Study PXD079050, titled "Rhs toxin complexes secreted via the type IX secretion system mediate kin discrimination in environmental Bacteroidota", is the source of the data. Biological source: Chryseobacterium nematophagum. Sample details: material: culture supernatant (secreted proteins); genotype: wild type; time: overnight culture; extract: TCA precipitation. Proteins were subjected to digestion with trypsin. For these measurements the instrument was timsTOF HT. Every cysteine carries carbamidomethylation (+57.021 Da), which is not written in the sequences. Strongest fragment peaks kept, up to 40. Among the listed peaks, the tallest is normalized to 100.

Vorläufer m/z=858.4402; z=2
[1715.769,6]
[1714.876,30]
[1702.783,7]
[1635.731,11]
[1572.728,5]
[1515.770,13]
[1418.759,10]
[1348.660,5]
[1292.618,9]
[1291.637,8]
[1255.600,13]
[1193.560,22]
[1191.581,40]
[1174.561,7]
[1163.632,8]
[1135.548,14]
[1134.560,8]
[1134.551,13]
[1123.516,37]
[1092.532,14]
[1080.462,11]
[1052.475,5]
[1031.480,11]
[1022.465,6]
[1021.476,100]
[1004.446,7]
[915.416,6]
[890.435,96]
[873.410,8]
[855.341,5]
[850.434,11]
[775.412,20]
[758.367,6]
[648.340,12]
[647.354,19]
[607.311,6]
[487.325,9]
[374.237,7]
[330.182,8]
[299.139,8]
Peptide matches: {"LSFIYGNASGVSFPEK": "90%"}
Formula: C80H118N18O24
Error: +5.4 ppm
Bond coverage: 5 of 15
Precursor neutral mass: 1714.866 Da
Explained peaks: b3-H2O at 330.182 | y5 at 607.311 | y8 at 850.434 | y11 at 1092.532 | y12 at 1255.600 | y14 at 1515.770